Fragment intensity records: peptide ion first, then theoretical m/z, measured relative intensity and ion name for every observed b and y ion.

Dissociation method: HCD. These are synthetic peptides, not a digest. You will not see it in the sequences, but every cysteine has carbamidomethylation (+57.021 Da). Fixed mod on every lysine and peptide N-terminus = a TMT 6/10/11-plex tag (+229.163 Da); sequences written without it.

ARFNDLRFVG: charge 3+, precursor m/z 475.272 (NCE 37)
175.11 9 y2
229.16 15 b2++
301.21 8 b1
322.18 3 y3
359.71 9 b4++
417.23 100 b5++
473.77 24 b6++
478.28 13 y4
551.82 4 b7++
562.30 3 y9++
591.36 95 y5
604.38 1 b3
706.39 16 y6
718.42 3 b4
820.43 13 y7
833.45 6 b5
946.53 5 b6
967.50 13 y8

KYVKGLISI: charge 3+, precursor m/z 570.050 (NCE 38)
132.10 19 y1
219.13 52 y2
294.22 32 b1++
332.22 3 y3
375.75 32 b2++
425.28 32 b3++
430.29 6 y6++
587.43 10 b1
603.91 23 b4++
632.42 35 b5++
688.97 100 b6++
745.51 35 b7++
750.49 6 b2
789.02 13 b8++
849.56 3 b3
859.58 16 y6
958.65 6 y7
1121.71 10 y8

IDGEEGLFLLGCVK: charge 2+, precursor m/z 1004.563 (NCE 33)
343.25 40 b1
376.28 77 y1
458.28 100 b2
475.34 23 y2
515.30 8 b3
533.32 1 y7++
635.37 15 y3
644.35 23 b4
692.40 65 y4
773.39 25 b5
805.48 31 y5
830.41 17 b6
918.56 19 y6
943.49 27 b7
1065.63 15 y7
1090.56 22 b8
1178.72 3 y8
1203.65 16 b9
1235.74 9 y9
1316.73 10 b10
1364.78 3 y10
1373.75 2 b11
1493.82 1 y11
1533.78 2 b12
1550.84 8 y12
1665.87 2 y13